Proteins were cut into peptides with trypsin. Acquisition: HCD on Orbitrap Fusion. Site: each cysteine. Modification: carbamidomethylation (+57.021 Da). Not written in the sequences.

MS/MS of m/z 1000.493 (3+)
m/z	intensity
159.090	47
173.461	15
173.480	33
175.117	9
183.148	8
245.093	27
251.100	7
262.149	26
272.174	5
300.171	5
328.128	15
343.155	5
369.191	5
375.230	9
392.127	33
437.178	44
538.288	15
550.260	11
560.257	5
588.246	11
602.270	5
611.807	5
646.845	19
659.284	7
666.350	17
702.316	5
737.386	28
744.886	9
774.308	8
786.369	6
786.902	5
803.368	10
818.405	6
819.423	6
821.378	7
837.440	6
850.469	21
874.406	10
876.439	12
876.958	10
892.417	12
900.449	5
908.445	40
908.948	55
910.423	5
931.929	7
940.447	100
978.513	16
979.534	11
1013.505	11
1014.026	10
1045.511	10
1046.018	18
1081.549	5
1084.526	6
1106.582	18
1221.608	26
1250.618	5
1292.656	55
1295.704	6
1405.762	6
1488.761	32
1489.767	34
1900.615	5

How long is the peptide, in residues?
Its length is 26 residues.

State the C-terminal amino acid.
Arginine, written R.

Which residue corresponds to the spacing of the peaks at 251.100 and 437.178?
For a gap of 186.078, the match is tryptophan (W), with residue mass 186.079.

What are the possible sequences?
  SYWLSTTAPIPM[Oxidation]M[Oxidation]PVADQQIAQYISR [99%]

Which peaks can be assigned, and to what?
159.090 [immonium W]; 175.117 [y1]; 245.093 [int(PM[Oxidation])]; 251.100 [b2]; 262.149 [y2]; 375.230 [y3]; 392.127 [int(PM[Oxidation]M[Oxidation])]; 437.178 [b3]; 538.288 [y4]; 550.260 [b4]; 588.246 [int(PM[Oxidation]M[Oxidation]PV)]; 659.284 [int(PM[Oxidation]M[Oxidation]PVA)]; 666.350 [y5]; 737.386 [y6]; 744.886 [y13++]; 818.405 [y14++]; 821.378 [b7-H2O]; 850.469 [y7]; 892.417 [b8-H2O]; 908.445 [y16-CH4SO++]; 908.948 [y16-CH4SO++ iso1]; 910.423 [b8]; 931.929 [y16-NH3++]; 940.447 [y16++]; 1045.511 [y18++]; 1046.018 [y18++ iso1]; 1106.582 [y9]; 1221.608 [y10]; 1292.656 [y11]; 1488.761 [y13]; 1489.767 [y13 iso1]

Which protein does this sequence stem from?
Collagen alpha-6(IV) chain-like isoform X1 (ROHU_004516, A0A498NL83), residues 1509 to 1534.